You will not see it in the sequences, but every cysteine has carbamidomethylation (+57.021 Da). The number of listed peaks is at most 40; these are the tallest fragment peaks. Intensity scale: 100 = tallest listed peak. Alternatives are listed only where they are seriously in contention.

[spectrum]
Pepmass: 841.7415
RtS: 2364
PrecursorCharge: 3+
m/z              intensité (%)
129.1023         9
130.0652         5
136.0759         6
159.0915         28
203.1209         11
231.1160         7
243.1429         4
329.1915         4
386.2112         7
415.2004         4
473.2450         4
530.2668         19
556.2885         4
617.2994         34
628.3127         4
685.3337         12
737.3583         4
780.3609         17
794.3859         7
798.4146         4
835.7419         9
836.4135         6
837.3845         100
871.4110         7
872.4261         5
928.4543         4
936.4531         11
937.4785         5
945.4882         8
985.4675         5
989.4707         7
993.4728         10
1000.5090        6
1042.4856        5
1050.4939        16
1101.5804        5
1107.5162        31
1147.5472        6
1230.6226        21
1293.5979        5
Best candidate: MVTTLGPKMAAEWGGGVGYSGSGPGR
Conf.: high
Not ruled out: none
Chemical formula: C109H171N31O34S2 | Error: -0.8 ppm | Bonds covered: 15 of 25 | Neutral mass: 2522.203 Da | Order taken from the database: M1-V2, T3-L5, G6-A11, P24-R26
Annotated peaks:
- 136.0759: immonium Y
- 159.0915: immonium W
- 203.1209: a2
- 231.1160: b2
- 329.1915: y3
- 386.2112: y4
- 415.2004: b4-18
- 473.2450: y5
- 530.2668: y6
- 617.2994: y7
- 628.3127: PKMAAE internal
- 737.3583: b14^2
- 780.3609: y8
- 794.3859: b16^2
- 835.7419: prec-18^3
- 837.3845: y9
- 872.4261: b18^2
- 936.4531: y10
- 989.4707: y21^2
- 993.4728: y11
- 1050.4939: y12
- 1101.5804: b11
- 1107.5162: y13
- 1230.6226: b12
- 1293.5979: y14

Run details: The sample: run type: standard. The spectra were recorded with HCD fragmentation. Material: synthetic peptides.